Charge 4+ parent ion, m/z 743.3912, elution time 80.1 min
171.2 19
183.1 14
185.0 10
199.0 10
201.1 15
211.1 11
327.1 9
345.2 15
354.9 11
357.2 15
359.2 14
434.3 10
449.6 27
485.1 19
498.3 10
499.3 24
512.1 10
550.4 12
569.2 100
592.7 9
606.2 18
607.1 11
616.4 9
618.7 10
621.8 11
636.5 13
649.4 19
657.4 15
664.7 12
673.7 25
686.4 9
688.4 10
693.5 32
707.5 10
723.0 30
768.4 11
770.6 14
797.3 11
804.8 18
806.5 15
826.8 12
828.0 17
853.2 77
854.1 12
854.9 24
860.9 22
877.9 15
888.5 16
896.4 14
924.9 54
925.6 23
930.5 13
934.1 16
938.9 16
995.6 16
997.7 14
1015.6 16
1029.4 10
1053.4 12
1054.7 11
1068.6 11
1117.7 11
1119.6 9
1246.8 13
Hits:
* VVPLAEKEDDVAPYFSMVLVPGEGRRP [99%]
Molecular formula: C134H212N34O40S
Explained intensity: 37%
Backbone bonds with an ion: 11 of 26
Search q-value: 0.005
Protein match: Precorrin-2 C(20)-methyltransferase (cobI, A0A1S1P351)
Position in protein: 239-265
Neutral mass: 2969.536 Da
Order not fixed by the main ion series: P3-K7, D10-V11, S16-V20, P21-E23, G24-P27
Interpreted peaks:
171.2 19 a2
183.1 14 ?
185.0 10 ?
199.0 10 b2
201.1 15 ?
211.1 11 ?
327.1 9 ?
345.2 15 ?
354.9 11 ?
357.2 15 ?
359.2 14 ?
434.3 10 ?
449.6 27 ?
485.1 19 y4
498.3 10 ?
499.3 24 ?
512.1 10 ?
550.4 12 ?
569.2 100 y15 3+
592.7 9 ?
606.2 18 ?
607.1 11 ?
616.4 9 ?
618.7 10 ?
621.8 11 ?
636.5 13 ?
649.4 19 y12 2+
657.4 15 ?
664.7 12 ?
673.7 25 ?
686.4 9 ?
688.4 10 ?
693.5 32 ?
707.5 10 ?
723.0 30 y13 2+
768.4 11 y7
770.6 14 ?
797.3 11 ?
804.8 18 y14 2+
806.5 15 ?
826.8 12 ?
828.0 17 ?
853.2 77 y15 2+
854.1 12 ?
854.9 24 ?
860.9 22 ?
877.9 15 ?
888.5 16 y16 2+
896.4 14 ?
924.9 54 y25 3+
925.6 23 ?
930.5 13 ?
934.1 16 ?
938.9 16 ?
995.6 16 y18 2+
997.7 14 ?
1015.6 16 ?
1029.4 10 ?
1053.4 12 y19 2+
1054.7 11 ?
1068.6 11 ?
1117.7 11 y20 2+
1119.6 9 ?
1246.8 13 ?

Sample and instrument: Source organism: Methylorubrum extorquens PA1. Sample details: strain: PA1; material: bacterial cells. The proteins were cleaved with trypsin. The spectra come from Orbitrap Fusion, and fragmentation was by HCD. Fragment tolerance: 0.5 m/z.